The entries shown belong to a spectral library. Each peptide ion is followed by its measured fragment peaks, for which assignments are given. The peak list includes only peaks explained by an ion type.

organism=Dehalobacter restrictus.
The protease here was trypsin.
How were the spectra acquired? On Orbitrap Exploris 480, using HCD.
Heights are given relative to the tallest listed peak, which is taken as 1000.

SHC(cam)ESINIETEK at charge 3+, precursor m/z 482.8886
110.07|208 Imm-H
129.10|347 y1-H2O
130.09|236 y1-NH3
147.11|480 y1
173.13|245 internal SI-CO
183.11|105 internal SI-H2O
200.14|260 internal IN-CO
201.12|118 internal SI
225.10|637 b2
228.13|218 internal IN
258.15|207 y2-H2O
276.16|167 y2
290.08|94 internal C(cam)E
301.10|135 b5^2+
357.18|93 internal NIE
359.10|159 internal C(cam)ES-H2O
377.11|219 internal C(cam)ES
377.20|651 y3
385.13|397 b3
488.23|438 y4-H2O
506.25|697 y4
514.17|444 b4
573.21|100 a5
583.19|885 b5-H2O
601.20|1000 b5
619.33|475 y5
696.28|219 b6-H2O
714.29|141 b6
716.35|373 y6-NH3
733.37|723 y6
828.33|231 b7
Probability correct: 0.99

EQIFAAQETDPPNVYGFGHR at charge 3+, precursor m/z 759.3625
120.08|95 Imm-F
175.12|85 y1
200.10|105 internal AQ
212.10|83 internal PN
219.11|54 internal FA
233.17|41 internal IF-CO
240.10|290 b2-H2O
241.08|77 b2-NH3
258.11|420 b2
261.16|52 internal IF
271.14|40 internal AAQ
309.16|56 internal PPN
329.15|60 internal AQE
332.20|47 internal IFA
353.18|291 b3-H2O
369.20|63 y3
371.19|92 b3
408.22|53 internal PPNV
418.21|43 y7^2+
474.18|45 internal QETD
500.25|129 b4-H2O
516.27|41 y4
523.76|134 y9^2+
563.78|58 y10-NH3^2+
571.29|94 b5-H2O
572.29|1000 y10^2+
736.35|295 y6
835.42|88 y7
949.46|93 y8
1046.52|287 y9
1126.55|73 y10-NH3
1143.57|896 y10
1258.59|66 y11
1359.64|47 y12
Probability correct: 0.99

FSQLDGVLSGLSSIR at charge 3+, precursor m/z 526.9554
120.08|297 Imm-F
173.13|69 internal LS-CO
175.12|134 y1
183.11|38 internal LS-H2O
201.12|75 internal LS
207.11|70 a2
216.10|88 internal SQ
235.11|52 b2
240.13|45 internal LSG-H2O
258.15|41 internal LSG
271.18|31 y2-NH3
272.12|55 internal DGV
288.18|33 y5^2+
288.20|50 y2
345.16|45 b3-H2O
357.21|40 internal GVLS
363.17|65 b3
375.23|129 y3
444.21|42 internal SQLD
445.24|36 y4-NH3
462.27|715 y4
476.25|39 b4
575.35|208 y5
591.28|38 b5
632.37|645 y6
648.30|104 b6
701.39|83 y7-H2O
719.40|1000 y7
729.35|60 b7-H2O
730.35|41 b7-NH3
747.37|144 b7
814.48|68 y8-H2O
832.49|202 y8
Probability correct: 0.99

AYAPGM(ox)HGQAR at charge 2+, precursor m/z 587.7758
110.07|313 Imm-H
112.09|109 Imm-R-NH3
127.09|254 internal PG-CO
136.08|236 Imm-Y
155.08|73 internal PG
175.12|196 y1
207.11|565 a2
235.11|652 b2
284.65|66 y5^2+
302.12|84 internal PGM(ox)
306.15|96 b3
386.68|115 y7^2+
403.21|709 y8-CH4SO^2+
431.24|163 y4
435.21|1000 y8^2+
438.72|153 y9-CH4SO^2+
470.72|299 y9^2+
568.29|234 y5
708.35|165 y7-CH4SO
772.35|149 y7
805.41|568 y8-CH4SO
869.40|367 y8
876.45|107 y9-CH4SO
Probability correct: 0.99

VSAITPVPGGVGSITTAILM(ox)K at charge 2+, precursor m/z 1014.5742
169.10|96 b2-H2O
169.13|200 internal PV-CO
197.13|186 internal PV
215.14|172 internal IT
240.13|470 b3-H2O
258.15|235 b3
286.18|105 internal AIT
294.15|102 y2
298.18|117 internal TPV
311.17|115 internal VPGG
343.23|271 a4
359.19|101 internal GSIT
371.23|137 b4
373.21|170 internal SAIT
407.23|162 y3
454.27|282 b5-H2O
472.28|228 b5
551.32|91 b6-H2O
569.33|140 b6
648.88|203 y14-CH4SO^2+
668.40|106 b7
680.88|675 y14^2+
793.45|150 y7
1050.59|206 y10
1263.71|117 y13
1296.75|603 y14-CH4SO
1360.75|1000 y14
1492.87|287 y16-CH4SO
1556.87|394 y16
Probability correct: 0.99